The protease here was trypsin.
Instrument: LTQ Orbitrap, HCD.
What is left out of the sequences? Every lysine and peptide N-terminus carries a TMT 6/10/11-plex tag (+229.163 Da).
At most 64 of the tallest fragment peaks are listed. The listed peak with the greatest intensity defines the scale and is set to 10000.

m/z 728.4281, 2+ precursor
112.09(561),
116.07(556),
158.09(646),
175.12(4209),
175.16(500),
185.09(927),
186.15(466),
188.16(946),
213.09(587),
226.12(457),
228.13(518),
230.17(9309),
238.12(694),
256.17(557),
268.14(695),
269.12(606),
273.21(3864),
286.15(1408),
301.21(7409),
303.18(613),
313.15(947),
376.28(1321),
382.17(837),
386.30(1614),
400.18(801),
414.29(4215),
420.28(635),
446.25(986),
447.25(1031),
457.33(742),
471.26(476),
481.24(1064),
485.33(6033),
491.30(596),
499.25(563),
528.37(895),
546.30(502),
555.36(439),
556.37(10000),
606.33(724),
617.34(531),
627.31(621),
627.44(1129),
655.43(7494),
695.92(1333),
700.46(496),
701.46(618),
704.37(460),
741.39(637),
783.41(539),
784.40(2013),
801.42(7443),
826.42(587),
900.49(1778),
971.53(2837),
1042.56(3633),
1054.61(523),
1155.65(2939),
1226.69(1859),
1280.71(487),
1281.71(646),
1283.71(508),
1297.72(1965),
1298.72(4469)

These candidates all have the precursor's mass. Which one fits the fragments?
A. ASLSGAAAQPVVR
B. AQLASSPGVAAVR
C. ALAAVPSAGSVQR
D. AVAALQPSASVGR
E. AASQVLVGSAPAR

Option C, ALAAVPSAGSVQR. The number of matched b and y ions is 3 for A, 3 for B, 16 for C, 5 for D and 3 for E.

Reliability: very high, 99%
Annotated peaks:
112.09: imm(R-NH3)
158.09: y(1)-NH3
175.12: y(1)
185.09: int(PS)
228.13: int(VQ)
230.17: intact tag
256.17: int(LAA)
273.21: a(1)
286.15: y(2)-NH3
301.21: b(1)
303.18: y(2)
313.15: int(PSAG)
386.30: a(2)
400.18: int(PSAGS)
414.29: b(2)
457.33: a(3)
485.33: b(3)
499.25: int(PSAGSV)
528.37: a(4)
546.30: y(5)
556.37: b(4)
617.34: y(6)
627.44: a(5)
655.43: b(5)
704.37: y(7)
783.41: y(8)-H2O
784.40: y(8)-NH3
801.42: y(8)
900.49: y(9)
971.53: y(10)
1042.56: y(11)
1054.61: b(10)
1155.65: y(12)